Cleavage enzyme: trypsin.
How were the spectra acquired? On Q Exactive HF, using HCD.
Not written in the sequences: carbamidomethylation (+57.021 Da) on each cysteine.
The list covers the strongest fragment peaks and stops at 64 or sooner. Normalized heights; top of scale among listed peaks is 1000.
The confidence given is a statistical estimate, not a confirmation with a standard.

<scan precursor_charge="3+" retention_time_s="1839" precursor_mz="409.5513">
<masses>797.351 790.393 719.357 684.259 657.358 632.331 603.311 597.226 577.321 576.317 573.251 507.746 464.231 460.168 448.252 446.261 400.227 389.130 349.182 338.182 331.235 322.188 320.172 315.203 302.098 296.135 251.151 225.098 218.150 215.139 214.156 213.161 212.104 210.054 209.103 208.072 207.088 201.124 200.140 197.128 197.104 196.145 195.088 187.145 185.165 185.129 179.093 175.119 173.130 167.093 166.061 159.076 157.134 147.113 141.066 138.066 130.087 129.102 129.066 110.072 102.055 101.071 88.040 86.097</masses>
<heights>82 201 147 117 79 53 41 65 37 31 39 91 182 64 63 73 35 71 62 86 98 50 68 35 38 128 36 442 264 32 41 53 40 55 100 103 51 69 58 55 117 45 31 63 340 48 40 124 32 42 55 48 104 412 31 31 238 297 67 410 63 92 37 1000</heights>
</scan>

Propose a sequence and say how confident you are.
  VISHASADDIAK - 99%

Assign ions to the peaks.
86.097	imm L/I
88.040	imm D
110.072	imm H
129.102	y(1)-H2O
130.087	y(1)-NH3
141.066	int AS-H2O
147.113	y(1)
157.134	int IA-CO
159.076	int AS
185.129	int IA
185.165	a(2)
197.104	int SH-CO
200.140	y(2)-H2O
201.124	y(2)-NH3
207.088	int SH-H2O
209.103	int HA
213.161	b(2)
218.150	y(2)
225.098	int SH
296.135	int SHA
302.098	int ADD
320.172	int ISH-H2O
331.235	y(3)
338.182	int ISH
389.130	int SADD
446.261	y(4)
464.231	y(9)++
507.746	y(10)++
632.331	y(6)
719.357	y(7)
790.393	y(8)